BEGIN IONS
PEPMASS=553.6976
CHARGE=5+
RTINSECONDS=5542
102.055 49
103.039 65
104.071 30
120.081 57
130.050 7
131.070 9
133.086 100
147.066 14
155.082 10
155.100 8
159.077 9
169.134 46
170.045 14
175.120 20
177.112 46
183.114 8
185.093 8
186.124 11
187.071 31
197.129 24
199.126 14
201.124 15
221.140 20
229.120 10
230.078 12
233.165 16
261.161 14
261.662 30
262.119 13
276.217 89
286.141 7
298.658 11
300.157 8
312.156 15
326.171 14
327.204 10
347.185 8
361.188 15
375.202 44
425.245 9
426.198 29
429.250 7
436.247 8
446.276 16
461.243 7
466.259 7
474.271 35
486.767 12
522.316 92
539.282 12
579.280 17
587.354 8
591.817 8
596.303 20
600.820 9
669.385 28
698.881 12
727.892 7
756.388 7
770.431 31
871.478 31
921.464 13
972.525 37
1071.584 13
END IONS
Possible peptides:
1. IFNVLGEPVDNLGPVEVTTTFPIHR, 99%
Mass error: -2.9 ppm
Matched intensity: 50%
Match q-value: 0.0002
From protein: ATP synthase subunit beta, chloroplastic (atpB, P06284)
Measured neutral mass: 2763.452 Da
Peak assignments: 102.06 -> imm(E), 120.08 -> imm(F), 175.12 -> y(1), 233.17 -> a(2), 261.16 -> b(2), 261.66 -> y(4)++, 300.16 -> internal LGE, 312.16 -> internal PVD, 326.17 -> internal EPV, 327.20 -> internal NVL, 361.19 -> internal FNV, 375.20 -> b(3), 426.20 -> internal PVDN, 436.25 -> y(7)++, 446.28 -> a(4), 466.26 -> y(12)+++, 474.27 -> b(4), 486.77 -> y(8)++, 522.32 -> y(4), 539.28 -> internal PVDNL, 587.35 -> b(5), 591.82 -> y(10)-H2O++, 596.30 -> internal PVDNLG, 600.82 -> y(10)++, 669.39 -> y(5), 698.88 -> y(12)++, 756.39 -> b(7)-NH3, 770.43 -> y(6), 871.48 -> y(7), 972.53 -> y(8), 1071.58 -> y(9)

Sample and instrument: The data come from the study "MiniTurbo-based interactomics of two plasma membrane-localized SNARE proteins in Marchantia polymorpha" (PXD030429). The biological material was derived from Marchantia polymorpha. Cleaved with trypsin. How were the spectra acquired? On Q Exactive, using HCD.